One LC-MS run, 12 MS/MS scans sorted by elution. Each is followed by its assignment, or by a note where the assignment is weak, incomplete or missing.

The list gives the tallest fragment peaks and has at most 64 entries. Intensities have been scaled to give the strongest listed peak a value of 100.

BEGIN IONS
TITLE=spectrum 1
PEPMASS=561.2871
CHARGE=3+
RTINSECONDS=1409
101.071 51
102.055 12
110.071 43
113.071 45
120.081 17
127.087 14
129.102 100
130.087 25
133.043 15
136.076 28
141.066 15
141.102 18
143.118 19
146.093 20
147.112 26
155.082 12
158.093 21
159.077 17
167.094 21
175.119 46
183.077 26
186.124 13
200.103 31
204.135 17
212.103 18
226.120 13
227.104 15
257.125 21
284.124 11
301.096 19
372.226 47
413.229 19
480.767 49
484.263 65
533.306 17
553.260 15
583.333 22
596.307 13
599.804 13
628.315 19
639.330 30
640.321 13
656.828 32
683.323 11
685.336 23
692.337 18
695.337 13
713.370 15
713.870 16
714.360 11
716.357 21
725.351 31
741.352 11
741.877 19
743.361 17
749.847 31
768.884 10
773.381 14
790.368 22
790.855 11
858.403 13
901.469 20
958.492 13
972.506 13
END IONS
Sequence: AQLGGPE[+57.0215]AGKSEQPGAK
Match confidence: toss-up, 50%
Other possibilities: AQLGGPEAGKSE[+57.0215]QPGAK, long shot, 10%; AQLGGPEAGK[+57.0215]SEQPGAK, long shot, 5%
Peak assignments (best match): 147.112: y1+, 372.226: y4+, 716.357: y7+, 901.469: y9+, 972.506: y10+, 628.315: y12++, 656.828: y13++, 685.336: y14++, 741.877: y15++, 200.103: b2+, 129.102: y1-H2O+, 130.087: y1-NH3+, 183.077: b2-NH3+, 692.337: b7-H2O+, 695.337: b14-H2O++, 212.103: int GGP, 226.120: int PGA, 101.071: imm. Q, 102.055: imm. E

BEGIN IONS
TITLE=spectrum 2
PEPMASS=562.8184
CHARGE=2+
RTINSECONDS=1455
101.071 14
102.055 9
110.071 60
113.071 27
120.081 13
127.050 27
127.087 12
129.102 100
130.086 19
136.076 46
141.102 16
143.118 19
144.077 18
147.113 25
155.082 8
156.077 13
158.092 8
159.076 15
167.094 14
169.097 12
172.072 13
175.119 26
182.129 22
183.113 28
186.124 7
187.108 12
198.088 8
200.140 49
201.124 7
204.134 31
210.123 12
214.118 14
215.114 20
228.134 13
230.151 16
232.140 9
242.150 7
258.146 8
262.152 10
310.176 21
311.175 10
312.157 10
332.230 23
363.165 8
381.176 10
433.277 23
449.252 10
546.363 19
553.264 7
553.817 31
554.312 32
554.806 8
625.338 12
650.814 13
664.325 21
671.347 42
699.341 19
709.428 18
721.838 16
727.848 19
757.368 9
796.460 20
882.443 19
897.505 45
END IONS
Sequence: QVTSYLTK[+57.0215]K
Match confidence: likely, 70%
Peak assignments: 147.113: y1+, 332.230: y2+, 433.277: y3+, 546.363: y4+, 709.428: y5+, 796.460: y6+, 897.505: y7+, 449.252: y7++, 228.134: b2+, 129.102: y1-H2O+, 130.086: y1-NH3+, 210.123: b2-H2O+, 311.175: b3-H2O+, 312.157: b3-NH3+, 101.071: a1+, 200.140: a2+, 553.817: p-H2O++, 554.312: p-NH3++, 136.076: imm. Y

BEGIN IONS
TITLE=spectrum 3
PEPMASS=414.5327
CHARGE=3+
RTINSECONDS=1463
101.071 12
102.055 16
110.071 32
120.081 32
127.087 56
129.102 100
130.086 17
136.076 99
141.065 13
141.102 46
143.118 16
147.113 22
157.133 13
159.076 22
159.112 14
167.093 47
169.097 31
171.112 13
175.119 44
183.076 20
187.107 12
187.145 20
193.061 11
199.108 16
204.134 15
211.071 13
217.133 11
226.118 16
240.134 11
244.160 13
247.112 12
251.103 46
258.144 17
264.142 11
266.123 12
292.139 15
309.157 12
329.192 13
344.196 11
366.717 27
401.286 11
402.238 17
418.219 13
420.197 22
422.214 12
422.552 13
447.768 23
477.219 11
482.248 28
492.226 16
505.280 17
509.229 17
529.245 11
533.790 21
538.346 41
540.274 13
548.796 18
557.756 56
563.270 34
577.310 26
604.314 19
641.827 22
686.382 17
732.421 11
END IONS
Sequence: DYC[+57.0215]AH[+57.0215]HLIR
Match confidence: likely, 75%
Peak assignments: 175.119: y1+, 401.286: y3+, 538.346: y4+, 732.421: y5+, 366.717: y5++, 402.238: y6++, 482.248: y7++, 251.103: a2+, 110.071: imm. H, 136.076: imm. Y

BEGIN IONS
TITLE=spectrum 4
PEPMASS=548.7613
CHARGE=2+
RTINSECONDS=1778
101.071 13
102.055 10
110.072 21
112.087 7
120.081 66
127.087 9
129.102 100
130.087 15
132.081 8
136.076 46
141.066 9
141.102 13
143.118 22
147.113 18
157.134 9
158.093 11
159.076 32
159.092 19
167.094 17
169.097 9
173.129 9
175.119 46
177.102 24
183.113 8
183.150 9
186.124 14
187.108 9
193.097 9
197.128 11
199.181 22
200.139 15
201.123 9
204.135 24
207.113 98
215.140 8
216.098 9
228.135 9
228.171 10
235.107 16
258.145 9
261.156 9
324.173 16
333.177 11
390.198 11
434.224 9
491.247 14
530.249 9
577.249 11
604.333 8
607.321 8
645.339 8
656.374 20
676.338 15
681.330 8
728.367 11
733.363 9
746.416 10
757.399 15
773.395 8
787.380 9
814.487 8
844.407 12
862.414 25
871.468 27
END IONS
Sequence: SFEELTGE[+57.0215]K
Match confidence: likely, 70%
Peak assignments: 147.113: y1+, 333.177: y2+, 390.198: y3+, 491.247: y4+, 604.333: y5+, 862.414: y7+, 235.107: b2+, 129.102: y1-H2O+, 130.087: y1-NH3+, 844.407: y7-H2O+, 207.113: a2+, 102.055: imm. E, 120.081: imm. F

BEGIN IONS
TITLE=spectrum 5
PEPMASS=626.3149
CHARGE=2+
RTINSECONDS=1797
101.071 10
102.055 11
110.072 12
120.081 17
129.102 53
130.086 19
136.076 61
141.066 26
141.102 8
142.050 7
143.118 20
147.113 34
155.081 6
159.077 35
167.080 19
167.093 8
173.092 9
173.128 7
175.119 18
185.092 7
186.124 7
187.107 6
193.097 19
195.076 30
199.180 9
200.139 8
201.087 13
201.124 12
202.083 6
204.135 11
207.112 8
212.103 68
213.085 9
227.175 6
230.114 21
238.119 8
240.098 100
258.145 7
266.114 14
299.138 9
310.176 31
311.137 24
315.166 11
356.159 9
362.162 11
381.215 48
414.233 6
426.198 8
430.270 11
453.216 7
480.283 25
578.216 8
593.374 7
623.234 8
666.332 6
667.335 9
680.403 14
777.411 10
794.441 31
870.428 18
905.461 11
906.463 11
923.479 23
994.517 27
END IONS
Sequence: E[+57.0215]AAENSLVAYK
Match confidence: toss-up, 50%
Other possibilities: [+57.0215]-EAAENSLVAYK, long shot, 15%
Peak assignments (best match): 147.113: y1+, 310.176: y2+, 381.215: y3+, 480.283: y4+, 593.374: y5+, 680.403: y6+, 794.441: y7+, 923.479: y8+, 994.517: y9+, 129.102: y1-H2O+, 130.086: y1-NH3+, 777.411: y7-NH3+, 905.461: y8-H2O+, 906.463: y8-NH3+, 240.098: b2-H2O+, 311.137: b3-H2O+, 159.077: a1+, 230.114: a2+, 173.092: int AE-CO, 173.128: int SL-CO, 201.087: int AE, 201.124: int SL, 202.083: int NS, 315.166: int NSL, 414.233: int NSLV, 102.055: imm. E, 136.076: imm. Y

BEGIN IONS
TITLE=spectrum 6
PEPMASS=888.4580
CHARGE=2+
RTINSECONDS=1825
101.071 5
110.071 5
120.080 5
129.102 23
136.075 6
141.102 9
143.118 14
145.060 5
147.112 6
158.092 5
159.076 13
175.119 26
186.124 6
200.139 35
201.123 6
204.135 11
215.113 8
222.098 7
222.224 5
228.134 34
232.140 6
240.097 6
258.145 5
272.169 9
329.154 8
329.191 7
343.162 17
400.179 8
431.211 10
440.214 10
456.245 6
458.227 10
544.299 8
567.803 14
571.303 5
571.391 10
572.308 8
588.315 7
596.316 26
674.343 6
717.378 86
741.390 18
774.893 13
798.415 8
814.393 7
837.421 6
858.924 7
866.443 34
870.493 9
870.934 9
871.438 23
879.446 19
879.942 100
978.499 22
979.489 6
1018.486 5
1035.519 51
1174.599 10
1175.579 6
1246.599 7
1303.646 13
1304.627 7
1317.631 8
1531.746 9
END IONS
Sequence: unidentified

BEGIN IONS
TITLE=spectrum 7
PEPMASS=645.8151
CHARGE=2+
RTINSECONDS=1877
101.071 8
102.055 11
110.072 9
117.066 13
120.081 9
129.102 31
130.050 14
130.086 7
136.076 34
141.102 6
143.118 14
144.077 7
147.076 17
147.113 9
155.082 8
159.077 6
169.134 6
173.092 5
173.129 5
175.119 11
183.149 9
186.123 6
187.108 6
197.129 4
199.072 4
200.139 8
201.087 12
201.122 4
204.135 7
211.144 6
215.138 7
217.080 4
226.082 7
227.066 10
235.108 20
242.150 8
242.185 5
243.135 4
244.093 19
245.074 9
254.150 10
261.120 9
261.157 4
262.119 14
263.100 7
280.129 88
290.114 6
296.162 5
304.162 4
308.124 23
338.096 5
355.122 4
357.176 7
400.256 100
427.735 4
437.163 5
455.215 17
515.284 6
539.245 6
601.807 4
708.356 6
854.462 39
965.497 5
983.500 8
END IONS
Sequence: [+57.0215]-SYEPLEDPGVK
Match confidence: toss-up, 60%
Peak assignments: 147.113: y1+, 400.256: y4+, 515.284: y5+, 854.462: y8+, 427.735: y8++, 983.500: y9+, 308.124: b2+, 437.163: b3+, 129.102: y1-H2O+, 130.086: y1-NH3+, 965.497: y9-H2O+, 290.114: b2-H2O+, 117.066: a1+, 280.129: a2+, 155.082: int PG, 183.149: int PL-CO, 211.144: int PL, 215.138: int LE-CO, 243.135: int LE, 254.150: int PGV, 455.215: int PLED, 102.055: imm. E, 136.076: imm. Y

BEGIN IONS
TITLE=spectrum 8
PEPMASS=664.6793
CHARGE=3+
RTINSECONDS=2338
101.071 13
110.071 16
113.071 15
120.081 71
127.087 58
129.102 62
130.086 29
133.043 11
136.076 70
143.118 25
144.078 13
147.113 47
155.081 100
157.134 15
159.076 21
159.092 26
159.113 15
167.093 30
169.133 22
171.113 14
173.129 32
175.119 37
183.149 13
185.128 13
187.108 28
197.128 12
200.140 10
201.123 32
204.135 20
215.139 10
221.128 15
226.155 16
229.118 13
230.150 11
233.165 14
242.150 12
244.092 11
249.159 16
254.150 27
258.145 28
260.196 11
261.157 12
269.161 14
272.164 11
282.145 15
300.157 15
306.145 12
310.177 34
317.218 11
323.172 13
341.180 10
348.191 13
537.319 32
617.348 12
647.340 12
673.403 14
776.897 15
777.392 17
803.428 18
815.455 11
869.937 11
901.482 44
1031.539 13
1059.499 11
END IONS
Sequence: GPVSVAIDASH[+57.0215]PSFFLYK
Match confidence: long shot, 25%
Other possibilities: GPVSVAID[+57.0215]ASHPSFFLYK, long shot, 10%
Peak assignments (best match): 147.113: y1+, 310.177: y2+, 901.482: y7+, 776.897: y13++, 869.937: y15++, 155.081: b2+, 254.150: b3+, 341.180: b4+, 129.102: y1-H2O+, 130.086: y1-NH3+, 323.172: b4-H2O+, 127.087: a2+, 226.155: a3+, 258.145: int SVA, 300.157: int AID, 110.071: imm. H, 120.081: imm. F, 136.076: imm. Y

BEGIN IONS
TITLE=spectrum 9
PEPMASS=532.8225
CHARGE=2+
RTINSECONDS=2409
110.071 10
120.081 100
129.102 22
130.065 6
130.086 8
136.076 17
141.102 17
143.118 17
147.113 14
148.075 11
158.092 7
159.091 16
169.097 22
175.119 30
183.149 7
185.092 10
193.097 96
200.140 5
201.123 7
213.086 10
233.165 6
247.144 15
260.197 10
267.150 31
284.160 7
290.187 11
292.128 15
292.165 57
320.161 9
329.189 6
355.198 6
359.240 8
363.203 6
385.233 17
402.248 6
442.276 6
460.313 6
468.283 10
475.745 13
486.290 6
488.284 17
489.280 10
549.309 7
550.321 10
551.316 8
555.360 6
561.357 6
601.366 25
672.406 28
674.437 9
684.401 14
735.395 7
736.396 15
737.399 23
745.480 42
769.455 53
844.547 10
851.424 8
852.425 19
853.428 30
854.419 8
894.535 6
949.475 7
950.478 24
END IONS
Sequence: [+57.0215]-YVALTSLLK
Match confidence: likely, 70%
Peak assignments: 147.113: y1+, 260.197: y2+, 460.313: y4+, 561.357: y5+, 674.437: y6+, 745.480: y7+, 844.547: y8+, 320.161: b2+, 129.102: y1-H2O+, 130.086: y1-NH3+, 193.097: a1+, 292.165: a2+, 363.203: a3+, 136.076: imm. Y

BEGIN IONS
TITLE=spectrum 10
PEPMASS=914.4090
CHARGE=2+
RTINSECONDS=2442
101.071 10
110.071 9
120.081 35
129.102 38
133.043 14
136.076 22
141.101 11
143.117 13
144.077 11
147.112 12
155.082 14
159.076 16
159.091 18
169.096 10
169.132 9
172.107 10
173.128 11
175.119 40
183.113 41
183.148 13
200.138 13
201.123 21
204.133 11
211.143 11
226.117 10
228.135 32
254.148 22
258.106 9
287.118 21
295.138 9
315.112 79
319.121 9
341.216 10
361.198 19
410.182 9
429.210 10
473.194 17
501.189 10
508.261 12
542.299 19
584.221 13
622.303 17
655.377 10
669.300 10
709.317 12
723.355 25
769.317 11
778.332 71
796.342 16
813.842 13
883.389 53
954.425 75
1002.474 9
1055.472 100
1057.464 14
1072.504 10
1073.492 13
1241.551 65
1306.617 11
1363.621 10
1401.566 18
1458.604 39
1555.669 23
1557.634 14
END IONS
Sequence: LSAPGC[+57.0215]WTAC[+57.0215]TNFWR at M+1
Match confidence: near certain, 99%
Chemical formula: C81H115N23O22S2
Backbone bonds with an ion: 13 of 14
Species: Equus caballus
Peak assignments: 175.119: y1+, 361.198: y2+, 508.261: y3+, 622.303: y4+, 723.355: y5+, 883.389: y6+, 954.425: y7+, 1055.472: y8+, 1241.551: y9+, 1401.566: y10+, 1458.604: y11+, 1555.669: y12+, 778.332: y12++, 813.842: y13++, 201.123: b2+, 769.317: y12-H2O++, 183.113: b2-H2O+, 254.148: b3-H2O+, 173.128: a2+, 141.101: int AP-CO, 155.082: int PG, 159.076: int SA, 169.096: int AP, 226.117: int APG, 315.112: int PGC[+57.0215], 501.189: int PGC[+57.0215]W, 120.081: imm. F, 133.043: imm. C(cam), 159.091: imm. W

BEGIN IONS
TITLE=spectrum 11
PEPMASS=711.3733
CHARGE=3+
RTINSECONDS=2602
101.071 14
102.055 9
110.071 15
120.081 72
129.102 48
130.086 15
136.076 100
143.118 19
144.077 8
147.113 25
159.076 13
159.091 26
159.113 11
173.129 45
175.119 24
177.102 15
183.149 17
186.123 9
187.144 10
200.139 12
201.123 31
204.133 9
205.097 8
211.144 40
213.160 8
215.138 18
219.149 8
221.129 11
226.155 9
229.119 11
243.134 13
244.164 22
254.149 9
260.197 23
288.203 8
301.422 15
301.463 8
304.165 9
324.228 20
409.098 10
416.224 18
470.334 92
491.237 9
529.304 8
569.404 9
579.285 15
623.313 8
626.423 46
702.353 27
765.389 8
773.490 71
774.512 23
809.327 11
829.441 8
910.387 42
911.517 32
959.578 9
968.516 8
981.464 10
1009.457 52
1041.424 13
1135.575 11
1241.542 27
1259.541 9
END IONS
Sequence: TVIGDHGDDVYSVFGVPLIK at M+1
Match confidence: near certain, 99%
Chemical formula: C98H151N23O30
Backbone bonds with an ion: 12 of 19
Species: Equus caballus
Peak assignments: 147.113: y1+, 260.197: y2+, 187.144: y3++, 470.334: y4+, 569.404: y5+, 626.423: y6+, 773.490: y7+, 201.123: b2+, 623.313: b6+, 910.387: b9+, 1009.457: b10+, 1259.541: b12+, 129.102: y1-H2O+, 130.086: y1-NH3+, 1241.542: b12-H2O+, 173.129: a2+, 981.464: a10+, 177.102: int FG-CO, 183.149: int PL-CO, 205.097: int FG, 211.144: int PL, 213.160: int VI, 254.149: int GVP, 304.165: int VFG, 324.228: int PLI, 110.071: imm. H, 120.081: imm. F, 136.076: imm. Y

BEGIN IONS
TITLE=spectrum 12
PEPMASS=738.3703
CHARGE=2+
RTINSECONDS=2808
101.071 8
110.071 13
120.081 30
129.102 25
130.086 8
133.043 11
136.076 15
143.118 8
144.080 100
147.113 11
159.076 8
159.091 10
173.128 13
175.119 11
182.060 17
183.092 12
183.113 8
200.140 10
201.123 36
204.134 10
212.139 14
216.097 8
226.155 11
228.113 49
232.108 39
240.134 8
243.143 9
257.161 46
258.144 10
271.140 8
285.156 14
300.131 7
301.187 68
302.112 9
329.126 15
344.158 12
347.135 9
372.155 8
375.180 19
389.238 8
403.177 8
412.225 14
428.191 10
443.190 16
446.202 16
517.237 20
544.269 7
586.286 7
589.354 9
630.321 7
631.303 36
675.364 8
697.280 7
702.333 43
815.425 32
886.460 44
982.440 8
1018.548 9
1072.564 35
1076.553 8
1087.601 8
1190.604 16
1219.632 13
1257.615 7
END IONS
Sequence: DIC[+57.0215]ND[+57.0215]VLSLLEK
Match confidence: long shot, 20%
Other possibilities: [+57.0215]-DIC[+57.0215]NDVLSLLEK, long shot, 10%; D[+57.0215]IC[+57.0215]NDVLSLLEK, long shot, 10%
Peak assignments (best match): 147.113: y1+, 389.238: y3+, 589.354: y5+, 1087.601: y9+, 129.102: y1-H2O+, 130.086: y1-NH3+, 258.144: y2-H2O+, 201.123: a2+, 133.043: imm. C(cam)

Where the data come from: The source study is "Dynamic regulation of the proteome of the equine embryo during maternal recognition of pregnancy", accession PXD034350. The sample derives from Equus caballus. Embryo samples concentrated on 10K Amicon filters, short SDS-PAGE, in-gel reduction, alkylation, LysC and trypsin digestion; nano-LC on a 50 cm C18 EasySpray column coupled to a Q Exactive HF-X, data-dependent acquisition, MaxQuant analysis. Conditions of this sample: material: embryo (conceptus). The digesting enzyme was trypsin. Fragment ions were generated by HCD.